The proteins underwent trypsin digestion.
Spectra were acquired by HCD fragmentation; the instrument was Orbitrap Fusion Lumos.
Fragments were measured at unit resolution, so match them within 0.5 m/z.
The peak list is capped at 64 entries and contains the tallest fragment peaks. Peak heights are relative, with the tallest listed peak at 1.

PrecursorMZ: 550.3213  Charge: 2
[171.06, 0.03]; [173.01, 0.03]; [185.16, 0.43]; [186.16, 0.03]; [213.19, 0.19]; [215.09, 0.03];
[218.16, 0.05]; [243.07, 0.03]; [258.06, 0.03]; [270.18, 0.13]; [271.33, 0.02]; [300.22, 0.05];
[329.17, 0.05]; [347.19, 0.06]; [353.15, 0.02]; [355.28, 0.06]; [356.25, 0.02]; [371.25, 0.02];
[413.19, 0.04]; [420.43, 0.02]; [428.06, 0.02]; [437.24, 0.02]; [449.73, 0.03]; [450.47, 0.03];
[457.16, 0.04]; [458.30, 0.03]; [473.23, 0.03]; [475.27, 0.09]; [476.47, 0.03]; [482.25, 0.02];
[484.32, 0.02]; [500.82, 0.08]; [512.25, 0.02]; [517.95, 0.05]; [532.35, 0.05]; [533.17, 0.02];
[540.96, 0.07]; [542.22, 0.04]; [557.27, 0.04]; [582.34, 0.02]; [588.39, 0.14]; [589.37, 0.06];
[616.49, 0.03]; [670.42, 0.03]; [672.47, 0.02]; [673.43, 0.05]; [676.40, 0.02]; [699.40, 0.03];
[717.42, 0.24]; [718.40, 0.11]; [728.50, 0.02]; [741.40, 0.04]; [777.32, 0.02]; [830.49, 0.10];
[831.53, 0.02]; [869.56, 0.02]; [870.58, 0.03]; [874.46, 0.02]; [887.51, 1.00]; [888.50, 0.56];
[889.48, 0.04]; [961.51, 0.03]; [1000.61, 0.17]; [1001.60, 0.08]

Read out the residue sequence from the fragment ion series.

Precursor m/z 550.3213, charge 2+, neutral mass 1098.628 Da.

y ions: C-terminus first, starting mass water plus a proton (19.018):
y2 218.16: +199.14 = a mass that would fit A + K/Q
y3 347.19: +129.03 = E
y4 475.27: +128.08 = K/Q
y5 588.39: +113.12 = L/I
y6 717.42: +129.03 = E
y7 830.49: +113.07 = L/I
y8 887.51: +57.02 = G
y9 1000.61: +113.10 = L/I
Remainder from the last y ion to MH+: 99.03 = V

b ions in order from the N-terminus, measured from a proton (1.007):
b2 213.19: +212.18 = a mass that would fit D + P, or L/I + V
b3 270.18: +56.99 = G
b5 512.25: +242.07 = a mass that would fit E + L/I, or K/Q + N

What the steps support is VLGLEL(K/Q)E[199.14]; they leave the rest open. Leu and Ile weigh the same, so both are written L.

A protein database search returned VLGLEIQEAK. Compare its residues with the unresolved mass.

Gap 199.14 -> AK (199.132)
The whole peptide comes to 1098.628 Da, against 1098.628 measured.

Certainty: 0.99
Assigned peaks: 218.16 y2 | 347.19 y3 | 475.27 y4 | 588.39 y5 | 717.42 y6 | 830.49 y7 | 887.51 y8 | 1000.61 y9 | 500.82 y9 2+ | 213.19 b2 | 270.18 b3 | 512.25 b5 | 329.17 y3-H2O | 699.40 y6-H2O | 869.56 y8-H2O | 870.58 y8-NH3 | 185.16 a2 | 355.28 a4 | 484.32 a5 | 476.47 y4 iso1 | 589.37 y5 iso1 | 718.40 y6 iso1 | 831.53 y7 iso1 | 888.50 y8 iso1 | 1001.60 y9 iso1